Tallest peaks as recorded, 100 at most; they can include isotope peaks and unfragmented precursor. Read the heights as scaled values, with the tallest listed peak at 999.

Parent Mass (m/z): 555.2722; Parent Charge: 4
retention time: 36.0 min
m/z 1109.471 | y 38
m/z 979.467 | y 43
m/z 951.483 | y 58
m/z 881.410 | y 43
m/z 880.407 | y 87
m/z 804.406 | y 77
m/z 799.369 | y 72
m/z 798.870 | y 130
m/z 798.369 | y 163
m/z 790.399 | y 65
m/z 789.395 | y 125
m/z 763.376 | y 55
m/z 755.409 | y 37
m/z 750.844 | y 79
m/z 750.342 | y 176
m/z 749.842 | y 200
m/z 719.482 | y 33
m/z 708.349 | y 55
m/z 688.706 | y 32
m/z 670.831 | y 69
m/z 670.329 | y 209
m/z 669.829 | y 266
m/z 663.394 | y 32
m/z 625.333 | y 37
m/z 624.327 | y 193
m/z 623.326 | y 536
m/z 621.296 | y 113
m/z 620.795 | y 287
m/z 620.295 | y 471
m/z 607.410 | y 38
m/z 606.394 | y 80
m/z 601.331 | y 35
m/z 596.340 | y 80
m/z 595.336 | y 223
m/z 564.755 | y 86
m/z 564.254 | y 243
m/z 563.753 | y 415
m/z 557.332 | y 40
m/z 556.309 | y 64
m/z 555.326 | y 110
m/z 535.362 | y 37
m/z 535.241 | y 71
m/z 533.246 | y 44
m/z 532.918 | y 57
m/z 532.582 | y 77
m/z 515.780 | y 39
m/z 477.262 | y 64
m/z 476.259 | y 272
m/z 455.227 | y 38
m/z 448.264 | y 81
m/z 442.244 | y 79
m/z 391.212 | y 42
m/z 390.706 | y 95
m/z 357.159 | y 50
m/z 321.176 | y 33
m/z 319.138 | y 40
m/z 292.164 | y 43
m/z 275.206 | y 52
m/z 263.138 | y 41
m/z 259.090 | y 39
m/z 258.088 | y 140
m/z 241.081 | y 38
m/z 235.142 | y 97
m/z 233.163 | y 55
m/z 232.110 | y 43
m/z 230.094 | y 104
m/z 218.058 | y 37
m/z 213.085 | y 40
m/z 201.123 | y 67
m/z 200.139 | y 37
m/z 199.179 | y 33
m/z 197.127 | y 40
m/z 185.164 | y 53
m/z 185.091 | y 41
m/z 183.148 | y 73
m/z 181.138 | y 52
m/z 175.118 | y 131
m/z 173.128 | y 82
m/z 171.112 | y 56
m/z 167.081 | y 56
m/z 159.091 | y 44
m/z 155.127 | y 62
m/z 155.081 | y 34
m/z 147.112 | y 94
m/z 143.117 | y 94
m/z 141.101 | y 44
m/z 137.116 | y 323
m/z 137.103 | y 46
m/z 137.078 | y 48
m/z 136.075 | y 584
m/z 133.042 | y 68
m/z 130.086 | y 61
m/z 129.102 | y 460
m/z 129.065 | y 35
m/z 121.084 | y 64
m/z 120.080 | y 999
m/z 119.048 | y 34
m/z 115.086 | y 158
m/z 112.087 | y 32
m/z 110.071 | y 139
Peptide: RFTAFPC(cam)VLGC(cam)EGFTSGRR
Confidence: 0.99
Modifications: carbamidomethylation on C7 and carbamidomethylation on C11
Chemical formula: C96H148N30O27S2
Theoretical neutral mass: 2217.0572 Da
Mass error: +1.1 ppm
Bonds covered: 11 of 18
Taxon: Homo sapiens
Order not fixed by the main ion series: R1-A4, G13-S16, G17-R18
Peak identities: 120.080: imm. F | 623.326: b5 | 620.295: y11++ | 563.753: y10++ | 620.795: y11++ isotope | 476.259: b4 | 669.829: y12++ | 564.254: y10++ isotope | 670.329: y12++ isotope | 749.842: y13++ | 624.327: b5 isotope | 750.342: y13++ isotope | 798.369: y14++ | 258.088: int PC(cam) | 175.118: y1 | 798.870: y14++ isotope | 621.296: y11++ 2nd isotope | 230.094: int PC(cam)-CO | 390.706: y7++ | 143.117: int LG-CO | 880.407: b7 | 564.755: y10++ 2nd isotope | 448.264: a4 | 750.844: y13++ 2nd isotope | 532.582: y14+++ | 799.369: y14++ 2nd isotope | 535.241: y9++ | 670.831: y12++ 2nd isotope | 133.042: imm. C(cam) | 121.084: imm. F isotope | 477.262: b4 isotope | 130.086: y3+++ | 951.483: a8 | 532.918: y14+++ isotope | 171.112: int LG | 763.376: y7-NH3 | 357.159: int PC(cam)V | 881.410: b7 isotope | 979.467: b8 | 259.090: int PC(cam) isotope | 455.227: y8++ | 1109.471: y10-NH3 | 625.333: b5 2nd isotope | 218.058: int GC(cam) | 112.087: imm. R-NH3

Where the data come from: The biological material was derived from Homo sapiens. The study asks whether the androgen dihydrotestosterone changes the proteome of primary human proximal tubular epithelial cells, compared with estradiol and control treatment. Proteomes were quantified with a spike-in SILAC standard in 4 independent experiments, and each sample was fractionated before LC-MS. Precursors were fragmented using HCD.